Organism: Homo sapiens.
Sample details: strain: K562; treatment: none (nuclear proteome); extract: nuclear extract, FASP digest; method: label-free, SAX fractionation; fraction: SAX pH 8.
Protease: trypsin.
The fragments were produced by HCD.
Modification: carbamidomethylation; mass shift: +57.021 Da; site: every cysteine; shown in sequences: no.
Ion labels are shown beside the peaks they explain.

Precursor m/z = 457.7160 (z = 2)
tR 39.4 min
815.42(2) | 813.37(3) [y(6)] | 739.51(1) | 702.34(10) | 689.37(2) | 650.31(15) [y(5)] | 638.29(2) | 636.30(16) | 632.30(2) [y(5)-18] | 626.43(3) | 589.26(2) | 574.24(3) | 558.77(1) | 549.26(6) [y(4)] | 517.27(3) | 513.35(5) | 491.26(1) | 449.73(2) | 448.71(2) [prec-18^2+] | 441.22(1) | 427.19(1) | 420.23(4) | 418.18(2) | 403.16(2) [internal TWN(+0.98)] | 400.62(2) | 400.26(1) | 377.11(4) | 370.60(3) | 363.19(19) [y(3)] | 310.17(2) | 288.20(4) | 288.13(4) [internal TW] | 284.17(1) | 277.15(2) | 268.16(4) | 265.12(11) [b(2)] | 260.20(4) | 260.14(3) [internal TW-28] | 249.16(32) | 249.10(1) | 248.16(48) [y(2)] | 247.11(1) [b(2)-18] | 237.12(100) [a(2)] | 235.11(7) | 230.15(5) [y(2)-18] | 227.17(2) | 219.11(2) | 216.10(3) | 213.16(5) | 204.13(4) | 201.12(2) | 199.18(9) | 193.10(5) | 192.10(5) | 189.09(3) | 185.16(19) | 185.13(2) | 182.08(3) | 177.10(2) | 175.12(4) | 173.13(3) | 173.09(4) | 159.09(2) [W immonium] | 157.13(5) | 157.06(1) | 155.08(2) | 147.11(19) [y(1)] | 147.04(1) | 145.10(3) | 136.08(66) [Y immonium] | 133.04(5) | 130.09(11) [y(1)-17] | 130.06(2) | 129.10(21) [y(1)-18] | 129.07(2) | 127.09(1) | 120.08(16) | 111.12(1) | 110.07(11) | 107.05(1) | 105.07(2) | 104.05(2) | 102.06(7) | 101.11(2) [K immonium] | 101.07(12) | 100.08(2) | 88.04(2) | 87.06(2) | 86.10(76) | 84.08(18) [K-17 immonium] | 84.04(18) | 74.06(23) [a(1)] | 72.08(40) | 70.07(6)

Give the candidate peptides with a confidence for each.
TYTWN(+0.98)TK
ID confidence: 99%

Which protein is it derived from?
Pre-mRNA-processing factor 40 homolog A (PRPF40A, O75400), residues 387 to 393.

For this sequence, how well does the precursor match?
Compared with the calculated m/z (457.7164), the error amounts to -0.8 ppm.